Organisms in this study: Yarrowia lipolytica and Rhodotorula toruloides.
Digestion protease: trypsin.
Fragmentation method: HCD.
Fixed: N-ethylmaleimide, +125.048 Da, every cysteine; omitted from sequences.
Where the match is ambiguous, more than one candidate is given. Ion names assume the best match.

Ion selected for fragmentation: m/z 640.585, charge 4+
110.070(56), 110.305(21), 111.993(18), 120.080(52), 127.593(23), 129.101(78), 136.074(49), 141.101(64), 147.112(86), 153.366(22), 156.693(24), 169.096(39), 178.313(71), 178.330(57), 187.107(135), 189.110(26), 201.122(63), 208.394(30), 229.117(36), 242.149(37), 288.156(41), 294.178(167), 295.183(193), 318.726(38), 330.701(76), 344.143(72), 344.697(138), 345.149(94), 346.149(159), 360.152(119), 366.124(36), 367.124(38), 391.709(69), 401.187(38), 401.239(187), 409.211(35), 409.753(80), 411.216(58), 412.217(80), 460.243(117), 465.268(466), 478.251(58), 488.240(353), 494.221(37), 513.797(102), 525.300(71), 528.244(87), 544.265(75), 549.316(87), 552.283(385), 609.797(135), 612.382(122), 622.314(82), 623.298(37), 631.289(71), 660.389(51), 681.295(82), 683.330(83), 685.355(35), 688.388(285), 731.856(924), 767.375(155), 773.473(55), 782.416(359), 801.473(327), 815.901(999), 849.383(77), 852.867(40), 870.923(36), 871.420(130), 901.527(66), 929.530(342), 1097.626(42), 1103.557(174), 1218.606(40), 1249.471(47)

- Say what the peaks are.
  685.355: y6
782.416: y7
391.709: y7²⁺
1103.557: y10
552.283: y10²⁺
609.797: y11²⁺
683.330: y12²⁺
731.856: y13²⁺
488.240: y13³⁺
767.375: y14²⁺
815.901: y15²⁺
544.265: y15³⁺
478.251: b4
288.156: b5²⁺
688.388: b6
344.697: b6²⁺
801.473: b7
401.239: b7²⁺
929.530: b8
465.268: b8²⁺
513.797: b9²⁺
1097.626: b10
549.316: b10²⁺
870.923: y16-H2O²⁺
871.420: y16-NH3²⁺
187.107: b3-H2O²⁺
660.389: a6
773.473: a7
141.101: int(PA-CO)
169.096: int(PA)
242.149: int(LQ)
360.152: int(PFD)
528.244: int(PAPFD)
681.295: int(PFDPSH)
110.070: imm(H)
120.080: imm(F)

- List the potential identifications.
  #1 RHPSPLLQPAPFDPSHPPQTSPR (prob. 0.99)

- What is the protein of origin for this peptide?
  BY PROTMAP: gi|472586335|gb|EMS23863.1| cAMP-independent regulatory protein pac2 [Rhodosporidium toruloides NP11] gi|647397577|emb|CDR40712.1| RHTO0S05e06524g1_1 [Rhodosporidium toruloides] (FGENESH: predicted gene_12.127, A0A0K3CSE3, Rhodotorula toruloides), residues 260 to 282 (other genes whose proteins hold it: 1).

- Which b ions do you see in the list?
  b4, b5, b6, b7, b8, b9 and b10.